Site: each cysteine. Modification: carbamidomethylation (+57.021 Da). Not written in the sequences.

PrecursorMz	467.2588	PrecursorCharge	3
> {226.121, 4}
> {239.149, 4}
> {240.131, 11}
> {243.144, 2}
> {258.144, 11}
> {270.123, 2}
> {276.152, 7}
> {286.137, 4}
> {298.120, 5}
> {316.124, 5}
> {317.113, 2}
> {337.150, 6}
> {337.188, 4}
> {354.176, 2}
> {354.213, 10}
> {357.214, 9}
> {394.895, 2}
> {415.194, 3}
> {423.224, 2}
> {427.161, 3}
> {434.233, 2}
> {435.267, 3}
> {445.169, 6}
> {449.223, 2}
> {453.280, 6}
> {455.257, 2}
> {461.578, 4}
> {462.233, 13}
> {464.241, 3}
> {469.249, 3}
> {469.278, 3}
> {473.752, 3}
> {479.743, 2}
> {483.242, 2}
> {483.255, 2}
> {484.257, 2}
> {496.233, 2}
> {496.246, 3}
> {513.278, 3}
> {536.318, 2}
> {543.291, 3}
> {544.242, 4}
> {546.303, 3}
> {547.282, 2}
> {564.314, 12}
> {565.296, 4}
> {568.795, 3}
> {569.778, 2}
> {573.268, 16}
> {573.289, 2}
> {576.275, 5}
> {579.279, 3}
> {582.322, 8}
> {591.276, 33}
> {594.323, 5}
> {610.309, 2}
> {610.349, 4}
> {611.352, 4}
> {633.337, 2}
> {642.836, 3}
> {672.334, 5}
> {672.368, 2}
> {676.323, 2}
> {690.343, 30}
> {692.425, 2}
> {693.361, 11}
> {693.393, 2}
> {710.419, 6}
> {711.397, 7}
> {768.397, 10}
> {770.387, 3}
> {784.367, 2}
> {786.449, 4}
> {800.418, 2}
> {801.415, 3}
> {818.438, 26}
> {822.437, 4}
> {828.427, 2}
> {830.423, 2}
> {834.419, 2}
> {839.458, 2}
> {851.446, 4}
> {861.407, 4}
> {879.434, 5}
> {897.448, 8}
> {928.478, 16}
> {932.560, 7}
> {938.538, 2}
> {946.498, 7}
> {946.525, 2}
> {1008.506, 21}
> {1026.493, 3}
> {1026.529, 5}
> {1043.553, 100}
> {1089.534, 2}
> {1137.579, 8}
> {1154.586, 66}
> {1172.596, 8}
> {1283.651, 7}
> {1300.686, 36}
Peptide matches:
  VKEPQKVEWEK (prob. 0.99)
PTMs: none; Chemical formula: C64H102N16O19; Theoretical neutral mass: 1398.7507 Da; Bonds covered: 9 of 10; From protein: Alanine dehydrogenase (CCNA_03689, A0A0H3CC84); Residues: 74-84; Species: Caulobacter vibrioides; Neutral mass: 1398.755 Da
Peak identities: 276.152 -> y2 +EK | 462.233 -> y3 +W | 591.276 -> y4 +E | 690.343 -> y5 +V | 818.438 -> y6 +K | 946.498 -> y7 +Q | 473.752 -> y7++ | 1043.553 -> y8 +P | 1172.596 -> y9 +E | 1300.686 -> y10 +K | 434.233 -> y10+++ | 357.214 -> b3 +VKE | 582.322 -> b5 +PQ | 710.419 -> b6 +K | 938.538 -> b8 +VE | 258.144 -> y2-H2O | 573.268 -> y4-H2O | 672.334 -> y5-H2O | 801.415 -> y6-NH3 | 928.478 -> y7-H2O | 1026.529 -> y8-NH3 | 513.278 -> y8-H2O++ | 1154.586 -> y9-H2O | 1283.651 -> y10-NH3 | 564.314 -> b5-H2O | 565.296 -> b5-NH3 | 693.393 -> b6-NH3 | 461.578 -> precursor-NH3+++ | 354.213 -> int PQK | 415.194 -> int VEW | 427.161 -> int EWE-H2O | 445.169 -> int EWE | 453.280 -> int PQKV | 483.255 -> int KEPQ | 543.291 -> int KVEW | 544.242 -> int VEWE | 768.397 -> int PQKVEW

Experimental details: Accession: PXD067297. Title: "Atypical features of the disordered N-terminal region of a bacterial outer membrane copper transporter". Biological source: Caulobacter vibrioides NA1000. Experimental condition: strain: NA1000; medium: PYE. Proteins were cut into peptides with trypsin. Mass spectrometer: timsTOF Pro.